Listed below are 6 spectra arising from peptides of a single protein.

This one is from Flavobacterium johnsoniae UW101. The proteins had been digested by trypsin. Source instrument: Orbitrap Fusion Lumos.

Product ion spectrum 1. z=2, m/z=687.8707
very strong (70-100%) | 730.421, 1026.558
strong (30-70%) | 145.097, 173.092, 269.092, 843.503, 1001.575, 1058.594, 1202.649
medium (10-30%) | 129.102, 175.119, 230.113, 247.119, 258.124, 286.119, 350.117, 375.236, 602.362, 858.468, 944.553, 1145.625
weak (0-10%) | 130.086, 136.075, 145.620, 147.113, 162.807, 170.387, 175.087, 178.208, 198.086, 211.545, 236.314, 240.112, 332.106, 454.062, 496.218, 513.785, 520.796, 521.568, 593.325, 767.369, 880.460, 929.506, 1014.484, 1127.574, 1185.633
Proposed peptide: TAGSGGTIQNISLR (prob. 0.99)
Fragment assignments: 175.12 y1 | 375.24 y3 | 602.36 y5 | 730.42 y6 | 843.50 y7 | 944.55 y8 | 1001.58 y9 | 1058.59 y10 | 1145.63 y11 | 1202.65 y12 | 173.09 b2 | 230.11 b3 | 520.80 y10-H2O++ | 1185.63 y12-NH3 | 145.10 a2

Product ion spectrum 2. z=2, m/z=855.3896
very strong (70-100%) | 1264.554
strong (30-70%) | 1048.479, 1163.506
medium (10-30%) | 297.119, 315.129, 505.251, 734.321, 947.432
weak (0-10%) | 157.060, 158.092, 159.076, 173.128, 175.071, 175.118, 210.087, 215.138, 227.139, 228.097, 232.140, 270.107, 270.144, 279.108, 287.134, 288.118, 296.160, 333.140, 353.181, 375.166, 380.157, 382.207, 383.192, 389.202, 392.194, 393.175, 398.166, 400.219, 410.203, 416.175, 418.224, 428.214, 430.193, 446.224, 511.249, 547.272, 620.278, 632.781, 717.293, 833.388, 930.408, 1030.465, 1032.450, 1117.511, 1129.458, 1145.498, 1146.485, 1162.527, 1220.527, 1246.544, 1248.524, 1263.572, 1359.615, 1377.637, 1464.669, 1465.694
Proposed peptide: GTSSITN(+0.98)TNVNDSWGR (prob. 0.99)
Fragment assignments: 175.12 y1 | 232.14 y2 | 505.25 y4 | 620.28 y5 | 734.32 y6 | 833.39 y7 | 947.43 y8 | 1048.48 y9 | 1163.51 y10 | 1264.55 y11 | 632.78 y11++ | 1377.64 y12 | 1464.67 y13 | 159.08 b2 | 333.14 b4 | 446.22 b5 | 547.27 b6 | 158.09 y1-NH3 | 717.29 y6-NH3 | 930.41 y8-NH3 | 1030.47 y9-H2O | 1145.50 y10-H2O | 1146.49 y10-NH3 | 1246.54 y11-H2O | 1359.62 y12-H2O | 228.10 b3-H2O | 315.13 b4-H2O | 428.21 b5-H2O | 157.06 int. SS-H2O | 175.07 int. SS | 215.14 int. IT | 389.20 int. TSSI | 416.18 int. VNDS | 430.19 int. N(+0.98)TNV

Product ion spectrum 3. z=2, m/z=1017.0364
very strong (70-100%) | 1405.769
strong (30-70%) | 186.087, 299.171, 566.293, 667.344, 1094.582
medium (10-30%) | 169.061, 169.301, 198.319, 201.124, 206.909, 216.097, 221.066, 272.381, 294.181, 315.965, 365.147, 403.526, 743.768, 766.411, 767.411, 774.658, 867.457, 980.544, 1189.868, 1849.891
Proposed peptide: GQLSQNPTLNLTVTGSQFK (prob. 0.99)
Fragment assignments: 294.18 y2 | 566.29 y5 | 667.34 y6 | 766.41 y7 | 867.46 y8 | 980.54 y9 | 1094.58 y10 | 1405.77 y13 | 186.09 b2 | 299.17 b3 | 169.06 b2-NH3 | 201.12 int. LS | 216.10 int. SQ

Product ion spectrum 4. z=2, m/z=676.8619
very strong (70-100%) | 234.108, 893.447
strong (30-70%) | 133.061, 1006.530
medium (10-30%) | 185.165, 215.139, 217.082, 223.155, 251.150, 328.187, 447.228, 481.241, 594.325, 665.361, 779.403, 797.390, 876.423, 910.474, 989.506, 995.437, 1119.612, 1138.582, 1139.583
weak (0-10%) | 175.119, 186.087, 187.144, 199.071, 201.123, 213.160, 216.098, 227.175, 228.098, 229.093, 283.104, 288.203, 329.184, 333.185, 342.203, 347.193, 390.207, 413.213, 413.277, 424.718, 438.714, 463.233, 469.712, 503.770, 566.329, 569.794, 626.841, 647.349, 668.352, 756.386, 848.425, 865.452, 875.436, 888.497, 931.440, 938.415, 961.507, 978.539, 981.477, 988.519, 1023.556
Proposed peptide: HITEIANNIITN (prob. 0.99)
Fragment assignments: 133.06 y1 | 234.11 y2 | 347.19 y3 | 251.15 b2 | 481.24 b4 | 594.33 b5 | 665.36 b6 | 333.19 b6++ | 779.40 b7 | 390.21 b7++ | 893.45 b8 | 447.23 b8++ | 1006.53 b9 | 503.77 b9++ | 1119.61 b10 | 216.10 y2-H2O | 217.08 y2-NH3 | 329.18 y3-H2O | 463.23 b4-H2O | 647.35 b6-H2O | 875.44 b8-H2O | 876.42 b8-NH3 | 438.71 b8-NH3++ | 988.52 b9-H2O | 989.51 b9-NH3 | 223.16 a2 | 566.33 a5 | 865.45 a8 | 978.54 a9 | 668.35 precursor-NH3++ | 186.09 int. AN | 187.14 int. IT-CO | 215.14 int. IT | 227.18 int. II | 229.09 int. NN | 413.21 int. IANN

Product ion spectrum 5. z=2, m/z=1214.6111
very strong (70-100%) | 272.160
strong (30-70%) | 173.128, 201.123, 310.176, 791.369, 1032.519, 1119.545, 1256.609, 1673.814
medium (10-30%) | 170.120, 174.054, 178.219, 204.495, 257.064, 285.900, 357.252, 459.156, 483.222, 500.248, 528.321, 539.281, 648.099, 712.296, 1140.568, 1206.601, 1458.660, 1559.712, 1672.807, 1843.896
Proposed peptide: TVALNSGILTSDHSGAIYQW(+3.99)YK (prob. 0.90)
Fragment assignments: 310.18 y2 | 500.25 y3 | 791.37 y5 | 1032.52 y8 | 1119.55 y9 | 1256.61 y10 | 1458.66 y12 | 1559.71 y13 | 1672.81 y14 | 201.12 b2 | 272.16 b3 | 483.22 y3-NH3 | 173.13 a2 | 1673.81 y14 isotope

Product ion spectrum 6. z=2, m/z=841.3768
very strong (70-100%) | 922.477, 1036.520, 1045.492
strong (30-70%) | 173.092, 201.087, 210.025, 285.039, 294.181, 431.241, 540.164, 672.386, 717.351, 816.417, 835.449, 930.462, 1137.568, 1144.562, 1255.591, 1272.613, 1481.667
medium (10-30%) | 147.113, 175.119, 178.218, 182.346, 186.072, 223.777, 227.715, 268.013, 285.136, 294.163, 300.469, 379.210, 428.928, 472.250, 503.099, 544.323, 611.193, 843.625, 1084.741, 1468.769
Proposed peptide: AEDDNTNSYGALHFK (prob. 0.99)
Fragment assignments: 147.11 y1 | 294.18 y2 | 431.24 y3 | 544.32 y4 | 672.39 y6 | 835.45 y7 | 922.48 y8 | 1036.52 y9 | 1137.57 y10 | 1481.67 y13 | 201.09 b2 | 173.09 a2 | 285.14 int. HF | 379.21 int. GALH

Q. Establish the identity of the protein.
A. Conserved repeat domain protein (Fjoh_2687, A5FGF2).